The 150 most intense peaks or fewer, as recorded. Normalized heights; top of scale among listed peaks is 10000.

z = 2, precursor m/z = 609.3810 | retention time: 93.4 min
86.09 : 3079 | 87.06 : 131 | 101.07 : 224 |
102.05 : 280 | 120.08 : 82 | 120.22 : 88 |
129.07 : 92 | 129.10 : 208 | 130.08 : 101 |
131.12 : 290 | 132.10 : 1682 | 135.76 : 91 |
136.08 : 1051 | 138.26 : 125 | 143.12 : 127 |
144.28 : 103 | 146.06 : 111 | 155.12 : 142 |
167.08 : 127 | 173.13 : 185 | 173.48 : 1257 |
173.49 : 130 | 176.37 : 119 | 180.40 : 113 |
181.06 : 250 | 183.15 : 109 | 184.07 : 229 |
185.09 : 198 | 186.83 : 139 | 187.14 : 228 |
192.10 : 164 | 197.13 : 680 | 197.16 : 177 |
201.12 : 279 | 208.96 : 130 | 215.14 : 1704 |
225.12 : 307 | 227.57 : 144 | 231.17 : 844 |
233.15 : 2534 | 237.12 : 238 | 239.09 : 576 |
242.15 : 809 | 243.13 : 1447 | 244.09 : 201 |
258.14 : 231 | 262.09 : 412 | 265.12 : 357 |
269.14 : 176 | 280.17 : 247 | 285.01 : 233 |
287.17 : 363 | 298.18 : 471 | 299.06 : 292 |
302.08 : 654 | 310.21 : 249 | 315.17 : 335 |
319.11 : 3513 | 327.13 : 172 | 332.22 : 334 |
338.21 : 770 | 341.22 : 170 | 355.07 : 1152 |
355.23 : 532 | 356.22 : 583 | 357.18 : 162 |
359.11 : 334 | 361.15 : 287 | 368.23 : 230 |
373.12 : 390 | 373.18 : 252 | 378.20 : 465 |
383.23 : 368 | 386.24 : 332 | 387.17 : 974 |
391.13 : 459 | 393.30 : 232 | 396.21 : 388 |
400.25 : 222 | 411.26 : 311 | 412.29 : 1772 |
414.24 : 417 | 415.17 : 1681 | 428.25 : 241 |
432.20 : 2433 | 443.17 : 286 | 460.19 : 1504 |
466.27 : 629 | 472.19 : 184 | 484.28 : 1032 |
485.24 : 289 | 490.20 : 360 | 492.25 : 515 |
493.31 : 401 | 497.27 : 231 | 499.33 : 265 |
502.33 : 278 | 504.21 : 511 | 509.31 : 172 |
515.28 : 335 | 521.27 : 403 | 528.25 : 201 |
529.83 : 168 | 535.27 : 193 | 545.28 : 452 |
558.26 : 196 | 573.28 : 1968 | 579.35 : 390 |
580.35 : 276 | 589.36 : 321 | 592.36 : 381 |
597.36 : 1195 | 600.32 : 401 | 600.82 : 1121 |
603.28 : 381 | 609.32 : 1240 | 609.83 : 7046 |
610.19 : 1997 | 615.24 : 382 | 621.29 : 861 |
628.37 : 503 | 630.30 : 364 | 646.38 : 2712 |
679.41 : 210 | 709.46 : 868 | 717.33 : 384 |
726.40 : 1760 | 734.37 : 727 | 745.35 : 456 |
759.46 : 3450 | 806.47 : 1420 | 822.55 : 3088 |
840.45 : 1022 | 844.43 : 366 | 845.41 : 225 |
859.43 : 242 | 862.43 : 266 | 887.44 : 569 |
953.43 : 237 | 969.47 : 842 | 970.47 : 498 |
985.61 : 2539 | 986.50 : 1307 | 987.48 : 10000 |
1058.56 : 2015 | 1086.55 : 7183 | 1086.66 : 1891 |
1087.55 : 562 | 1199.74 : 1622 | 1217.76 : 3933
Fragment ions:
132.10 → y1
233.15 → y2
396.21 → y3
806.47 → y7
412.29 → b4
709.46 → b7
355.23 → b7(2+)
822.55 → b8
985.61 → b9
493.31 → b9(2+)
1086.66 → b10
215.14 → y2-H2O
378.20 → y3-H2O
579.35 → b6-NH3
1217.76 → p
280.17 → PSL-H2O internal
298.18 → PSL internal
411.26 → PSLI internal
86.09 → Imm-L/I
136.08 → Imm-Y
Assignment: KLAVPSLIYTL
P(correct): 98%
Not ruled out: none in contention
Chemical formula: C59H100N12O15; Monoisotopic mass: 1216.7431 Da; Mass error: +3.6 ppm; Share of listed intensity explained: 24%; Bond coverage: 5 of 10; Source protein: UDP-galactose translocator (SLC35A2, P78381); Position in protein: 114-124; Stretches of unproven order: K1-V4, P5-L7
Further peaks fit a co-eluting peptide: ELLQIENM[Oxidation]VL (2+), giving y2 231.17, b2 243.13, b3 356.22, b4 484.28, y4 492.25, b5 597.36, y5 621.29, b6 726.40, y6 734.37, b7 840.45, y7 862.43, b8 987.48, b9 1086.55

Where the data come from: Sample organism: Homo sapiens. HLA-I complexes from SK-N-MC/HLA-A*02:01 cells were immunoprecipitated (bb7.2 then w6/32) and acid-eluted. Peptides were fractionated on monolithic C18 RP-HPLC into pools, then analysed label-free on an Orbitrap Fusion. The samples were not digested with a protease. Data acquired on Orbitrap Fusion.